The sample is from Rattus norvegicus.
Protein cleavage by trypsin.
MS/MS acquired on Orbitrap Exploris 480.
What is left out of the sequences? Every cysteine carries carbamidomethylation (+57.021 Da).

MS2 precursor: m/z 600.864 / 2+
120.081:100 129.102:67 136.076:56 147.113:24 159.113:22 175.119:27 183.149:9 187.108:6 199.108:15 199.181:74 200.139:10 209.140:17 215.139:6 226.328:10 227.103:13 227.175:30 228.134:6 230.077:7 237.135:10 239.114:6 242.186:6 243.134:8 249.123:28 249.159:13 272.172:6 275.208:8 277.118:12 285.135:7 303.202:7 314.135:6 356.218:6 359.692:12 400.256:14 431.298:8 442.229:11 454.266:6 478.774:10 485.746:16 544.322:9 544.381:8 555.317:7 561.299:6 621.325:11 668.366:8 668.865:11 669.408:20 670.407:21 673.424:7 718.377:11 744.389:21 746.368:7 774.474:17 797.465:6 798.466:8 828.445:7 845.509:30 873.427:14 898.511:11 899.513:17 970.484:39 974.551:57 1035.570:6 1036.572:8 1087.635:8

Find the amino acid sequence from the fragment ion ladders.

Precursor at m/z 600.864 and 2+, hence neutral mass 1199.713 Da.

The y-ion series, read from the C-terminus, with a start of 19.018 (water plus a proton):
y1 147.113: +128.095 = K
y? 303.202: +156.089 = a mass that would fit R, or G + V
y? 431.298: +128.096 = K
y? 544.381: +113.083 = L/I
y? 673.424: +129.043 = E
y? 774.474: +101.050 = T
y? 845.509: +71.035 = A
y? 974.551: +129.042 = E
y? 1087.635: +113.084 = L/I
Step from the last y ion to MH+: 113.09 = L/I

Take a proton (1.007) as the start and read the b series from the N-terminus:
b2 227.175: +226.168 = maybe L/I + L/I
b3 356.218: +129.043 = E

Result: LLEATELK<gap 156.089>K, incomplete where a mass is shown. Any L could be I.

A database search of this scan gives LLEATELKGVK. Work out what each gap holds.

156.089 Da is GV, whose residues add up to 156.090.
The peptide's calculated mass is 1199.713 Da.

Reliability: 99%
Interpreted peaks:
| m/z | ion |
|---|---|
| 147.113 | y1 +K |
| 303.202 | y3 +GV |
| 431.298 | y4 +K |
| 544.381 | y5 +L |
| 673.424 | y6 +E |
| 774.474 | y7 +T |
| 845.509 | y8 +A |
| 974.551 | y9 +E |
| 1087.635 | y10 +L |
| 544.322 | y10^2 |
| 227.175 | b2 +LL |
| 356.218 | b3 +E |
| 129.102 | y1-H2O |
| 478.774 | y9-H2O^2 |
| 199.181 | a2 |
Likely co-fragmented peptide: FEGEPTTHTQPGVQLR, charge 3, m/z 599.64; its peaks: y1 175.119, b2 277.118, y6 669.408, y7 797.465, y8 898.511, y9 1035.570